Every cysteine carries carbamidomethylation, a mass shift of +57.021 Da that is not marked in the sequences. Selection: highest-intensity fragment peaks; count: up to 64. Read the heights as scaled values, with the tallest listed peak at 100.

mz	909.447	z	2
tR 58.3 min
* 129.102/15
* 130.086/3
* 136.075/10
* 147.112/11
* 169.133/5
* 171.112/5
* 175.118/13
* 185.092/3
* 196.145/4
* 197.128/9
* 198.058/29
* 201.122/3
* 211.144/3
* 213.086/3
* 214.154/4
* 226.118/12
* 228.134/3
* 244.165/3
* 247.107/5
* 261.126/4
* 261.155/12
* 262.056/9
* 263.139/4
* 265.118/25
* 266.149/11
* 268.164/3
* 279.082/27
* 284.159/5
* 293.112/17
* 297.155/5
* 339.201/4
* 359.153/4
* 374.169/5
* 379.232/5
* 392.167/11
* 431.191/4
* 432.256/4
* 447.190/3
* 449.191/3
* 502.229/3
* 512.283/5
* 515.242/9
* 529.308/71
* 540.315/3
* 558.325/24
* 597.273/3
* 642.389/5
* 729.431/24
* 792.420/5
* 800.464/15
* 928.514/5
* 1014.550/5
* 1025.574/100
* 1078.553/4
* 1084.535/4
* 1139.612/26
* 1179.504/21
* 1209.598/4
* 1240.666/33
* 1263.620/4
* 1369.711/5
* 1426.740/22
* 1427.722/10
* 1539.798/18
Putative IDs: {"MM(ox)LGETNPQASLPGSIR": "likely", "M(ox)MLGETNPQASLPGSIR": "long shot"}
The peaks do not settle the modification site.
Protein's organism: Phaeocystis antarctica
Explained peaks under the best match:
175.118 y1+
432.256 y4+
529.308 y5+
642.389 y6+
729.431 y7+
800.464 y8+
928.514 y9+
1025.574 y10+
1139.612 y11+
1240.666 y12+
1369.711 y13+
1426.740 y14+
1539.798 y15+
279.082 b2+
392.167 b3+
449.191 b4+
512.283 y5-NH3+
171.112 internal-LG
201.122 internal-SL
211.144 internal-LP
226.118 internal-PQ
261.126 internal-M(ox)L
268.164 internal-LPG
297.155 internal-PQA
447.190 internal-M(ox)LGE

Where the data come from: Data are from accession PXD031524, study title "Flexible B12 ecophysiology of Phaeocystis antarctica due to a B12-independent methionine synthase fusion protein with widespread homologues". The biological material was derived from Phaeocystis antarctica. Proteins were subjected to digestion with trypsin. The experiment used Q Exactive as its mass spectrometer.